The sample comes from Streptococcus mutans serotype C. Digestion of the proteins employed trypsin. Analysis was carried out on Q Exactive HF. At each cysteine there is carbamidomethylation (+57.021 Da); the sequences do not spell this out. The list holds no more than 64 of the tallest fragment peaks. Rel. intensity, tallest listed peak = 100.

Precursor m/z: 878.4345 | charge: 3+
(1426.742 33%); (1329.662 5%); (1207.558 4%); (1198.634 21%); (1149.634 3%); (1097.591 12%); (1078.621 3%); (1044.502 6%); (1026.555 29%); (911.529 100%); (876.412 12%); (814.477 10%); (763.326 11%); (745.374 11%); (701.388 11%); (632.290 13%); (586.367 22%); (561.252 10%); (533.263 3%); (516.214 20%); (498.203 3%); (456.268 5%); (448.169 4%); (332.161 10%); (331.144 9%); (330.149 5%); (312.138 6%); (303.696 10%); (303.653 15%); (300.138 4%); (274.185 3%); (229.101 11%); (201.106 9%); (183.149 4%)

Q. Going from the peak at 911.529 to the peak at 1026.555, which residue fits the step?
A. The interval measures 115.026 and matches aspartate (D), residue mass 115.027.

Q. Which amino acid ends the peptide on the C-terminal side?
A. Arginine, R.

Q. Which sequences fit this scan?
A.
#1 IGCMVLAMPAYPMTADPLDQLAVR, 0.99

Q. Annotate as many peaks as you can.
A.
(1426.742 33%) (y_13); (1329.662 5%) (?); (1207.558 4%) (b_11); (1198.634 21%) (y_11); (1149.634 3%) (?); (1097.591 12%) (y_10); (1078.621 3%) (?); (1044.502 6%) (b_10); (1026.555 29%) (y_9); (911.529 100%) (y_8); (876.412 12%) (b_8); (814.477 10%) (y_7); (763.326 11%) (?); (745.374 11%) (b_7); (701.388 11%) (y_6); (632.290 13%) (?); (586.367 22%) (y_5); (561.252 10%) (b_5); (533.263 3%) (?); (516.214 20%) (internal PMTAD); (498.203 3%) (?); (456.268 5%) (y_8^2); (448.169 4%) (internal GCMV); (332.161 10%) (internal PAY); (331.144 9%) (b_3); (330.149 5%) (internal PMT); (312.138 6%) (internal PMT-H2O); (303.696 10%) (?); (303.653 15%) (?); (300.138 4%) (internal AMP); (274.185 3%) (y_2); (229.101 11%) (internal MP); (201.106 9%) (internal MP-CO); (183.149 4%) (?)

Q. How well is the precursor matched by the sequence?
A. The theoretical value, m/z 878.4368, yields a relative error of -2.6 ppm.

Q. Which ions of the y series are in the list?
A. y2, y5, y6, y7, y8, y9, y10, y11 and y13.